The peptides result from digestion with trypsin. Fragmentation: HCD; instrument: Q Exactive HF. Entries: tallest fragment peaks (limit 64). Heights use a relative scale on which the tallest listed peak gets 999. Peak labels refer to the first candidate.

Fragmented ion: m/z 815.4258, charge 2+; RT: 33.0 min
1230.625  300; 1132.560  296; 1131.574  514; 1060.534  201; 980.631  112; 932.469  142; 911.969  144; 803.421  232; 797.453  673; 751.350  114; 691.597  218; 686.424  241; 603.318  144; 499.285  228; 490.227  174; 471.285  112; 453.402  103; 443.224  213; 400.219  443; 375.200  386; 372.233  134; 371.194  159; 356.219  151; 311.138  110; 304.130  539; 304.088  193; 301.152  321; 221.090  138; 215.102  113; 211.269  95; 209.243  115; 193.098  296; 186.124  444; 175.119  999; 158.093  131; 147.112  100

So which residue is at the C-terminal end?
Lysine (K)

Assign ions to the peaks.
  147.112 y1
  375.200 y4
  490.227 y5
  603.318 y6
  803.421 y8
  932.469 y9
  1060.534 y10
  1131.574 y11
  1230.625 y12
  186.124 b2
  301.152 b3
  400.219 b4
  499.285 b5
  215.102 int(DV)

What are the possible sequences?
{"GKDVVAQESLLDGGNK": "secure"}

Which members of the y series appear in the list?
y1, y4, y5, y6, y8, y9, y10, y11 and y12.

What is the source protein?
Agrin (AGRN, A0A3Q1LTY7), residues 78 to 93.

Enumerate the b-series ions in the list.
b2, b3, b4 and b5.

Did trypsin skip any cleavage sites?
1, located after K2.